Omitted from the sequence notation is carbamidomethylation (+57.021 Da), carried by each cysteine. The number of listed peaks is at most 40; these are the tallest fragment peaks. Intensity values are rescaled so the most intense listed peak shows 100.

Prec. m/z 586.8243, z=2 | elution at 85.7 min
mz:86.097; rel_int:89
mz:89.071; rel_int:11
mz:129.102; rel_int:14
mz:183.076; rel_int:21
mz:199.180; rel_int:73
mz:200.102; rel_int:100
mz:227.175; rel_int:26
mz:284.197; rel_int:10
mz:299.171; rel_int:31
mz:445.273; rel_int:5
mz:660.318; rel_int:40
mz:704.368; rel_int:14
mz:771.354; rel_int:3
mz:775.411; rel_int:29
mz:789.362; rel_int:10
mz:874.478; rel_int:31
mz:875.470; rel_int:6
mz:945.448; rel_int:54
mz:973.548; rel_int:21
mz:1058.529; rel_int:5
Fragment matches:
mz,ion
86.097,immonium L/I
129.102,y1-H2O
183.076,b2-NH3
200.102,b2
299.171,b3
445.273,y4
704.368,y6
775.411,y7
874.478,y8
973.548,y9
Candidates, best first: {"AQVVAMQGLQK": "very strong"}
PTMs: none
Elemental formula: C50H89N15O15S
Calculated monoisotopic mass: 1171.6383 Da
Mass error: -3.6 ppm
Cleavages seen: 5 of 10
Protein: DUF924 domain-containing protein (PP_5039, Q88CZ0)
Position in protein: 93-103

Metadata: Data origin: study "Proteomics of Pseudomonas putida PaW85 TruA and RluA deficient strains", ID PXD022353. This sample is of Pseudomonas putida KT2440 origin. The sample: strain: PaW85 (KT2440 isogenic); material: whole cells; genotype: wild type; medium: M9 glucose + casamino acids; time: mid-log phase. The peptides result from digestion with trypsin. Measured on LTQ Orbitrap XL.